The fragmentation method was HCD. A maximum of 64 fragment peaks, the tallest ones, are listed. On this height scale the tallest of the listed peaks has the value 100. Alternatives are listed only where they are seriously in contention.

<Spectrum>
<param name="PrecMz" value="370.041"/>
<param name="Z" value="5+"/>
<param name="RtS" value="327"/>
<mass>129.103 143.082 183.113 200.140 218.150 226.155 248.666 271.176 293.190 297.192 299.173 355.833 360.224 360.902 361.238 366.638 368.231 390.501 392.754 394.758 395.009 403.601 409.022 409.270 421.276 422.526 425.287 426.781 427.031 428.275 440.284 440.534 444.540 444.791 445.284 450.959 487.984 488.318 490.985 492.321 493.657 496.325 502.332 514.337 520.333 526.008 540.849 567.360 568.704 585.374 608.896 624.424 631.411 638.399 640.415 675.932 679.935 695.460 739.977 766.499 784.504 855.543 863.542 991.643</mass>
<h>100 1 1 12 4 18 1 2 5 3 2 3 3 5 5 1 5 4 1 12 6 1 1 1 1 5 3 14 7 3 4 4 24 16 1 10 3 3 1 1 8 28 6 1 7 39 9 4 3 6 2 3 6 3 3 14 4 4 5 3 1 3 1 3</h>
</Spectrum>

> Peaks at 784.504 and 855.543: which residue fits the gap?
Subtraction gives 71.039, which matches the residue mass of alanine (A) (71.037).

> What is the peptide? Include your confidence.
* AAKPKAAKPKAAKPKAAKA [0.99]

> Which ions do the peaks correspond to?
143.082 b2; 200.140 y2-18; 218.150 y2; 226.155 int KP; 248.666 b5^2+; 271.176 b3; 293.190 y6^2+; 297.192 int AKP; 355.833 y18^5+; 360.224 y4; 360.902 y11^3+; 361.238 y11^3+ iso1; 366.638 prec-17^5+; 368.231 b4; 392.754 y8^2+; 403.601 y12^3+; 421.276 b13^3+; 425.287 int AKPK; 428.275 y9^2+; 450.959 y14^3+; 488.318 y5; 492.321 y10^2+; 493.657 y15^3+; 496.325 b5; 526.008 y16^3+; 540.849 y11^2+; 567.360 b6; 568.704 y17^3+; 585.374 y6; 631.411 b13^2+; 638.399 b7; 640.415 y13^2+; 675.932 y14^2+; 679.935 b14^2+; 739.977 y15^2+; 766.499 b8; 784.504 y8; 855.543 y9; 863.542 b9; 991.643 b10